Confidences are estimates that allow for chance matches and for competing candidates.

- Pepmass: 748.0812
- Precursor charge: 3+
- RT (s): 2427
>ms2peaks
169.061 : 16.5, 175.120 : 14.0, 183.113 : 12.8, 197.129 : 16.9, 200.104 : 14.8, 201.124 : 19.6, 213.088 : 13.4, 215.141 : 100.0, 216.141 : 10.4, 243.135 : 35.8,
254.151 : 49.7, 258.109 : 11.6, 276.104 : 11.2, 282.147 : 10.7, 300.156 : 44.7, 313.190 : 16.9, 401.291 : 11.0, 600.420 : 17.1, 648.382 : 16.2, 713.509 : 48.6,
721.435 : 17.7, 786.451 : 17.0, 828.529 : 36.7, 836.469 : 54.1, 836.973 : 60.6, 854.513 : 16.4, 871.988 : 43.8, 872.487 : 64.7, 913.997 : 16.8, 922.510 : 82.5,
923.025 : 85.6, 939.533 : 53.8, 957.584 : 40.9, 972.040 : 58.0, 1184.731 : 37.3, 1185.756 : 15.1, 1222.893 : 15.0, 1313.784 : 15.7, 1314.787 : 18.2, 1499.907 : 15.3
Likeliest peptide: EGIVTATEQEVKEDIAKLLR, very strong
Modified residues: none
Theoretical neutral mass: 2241.2216 Da
Mass error: +0.1 ppm
Intensity explained: 61%
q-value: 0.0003
Protein: Heat shock protein 75 kDa, mitochondrial (TRAP1, Q12931)
Location: 450-469
Measured neutral mass: 2241.222 Da
Order not shown by the fragments: E1-I3, T7-E8, V11-K12, A16-K17
Fragment annotation: b2-H2O 169.061, y1 175.120, int(VT-H2O) 183.113, int(VT) 201.124, int(EQ) 258.109, b3-H2O 282.147, b3 300.156, y3 401.291, y5 600.420, y11-H2O 2+ 648.382, y6 713.509, y12 2+ 721.435, y7 828.529, y14 2+ 836.469, y14 2+ iso1 836.973, y15 2+ 871.988, y15 2+ iso1 872.487, y16-NH3 2+ 913.997, y16 2+ 922.510, y8 957.584, y17 2+ 972.040, y10 1184.731, y11 1313.784, y11 iso1 1314.787

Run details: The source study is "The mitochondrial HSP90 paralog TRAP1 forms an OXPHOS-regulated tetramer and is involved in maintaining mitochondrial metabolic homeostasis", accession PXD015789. The sample was sourced from Homo sapiens. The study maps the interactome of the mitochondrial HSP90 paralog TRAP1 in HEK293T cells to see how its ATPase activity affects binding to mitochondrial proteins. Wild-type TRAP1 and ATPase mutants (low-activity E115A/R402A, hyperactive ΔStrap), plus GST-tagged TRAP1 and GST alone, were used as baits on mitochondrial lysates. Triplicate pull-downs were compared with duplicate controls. Conditions of this sample: strain: HEK293T; material: mitochondrial lysate pull-down; treatment: bait: TRAP1 wild type. Peptides were generated by digestion with trypsin. Instrument and fragmentation method: Q Exactive, HCD.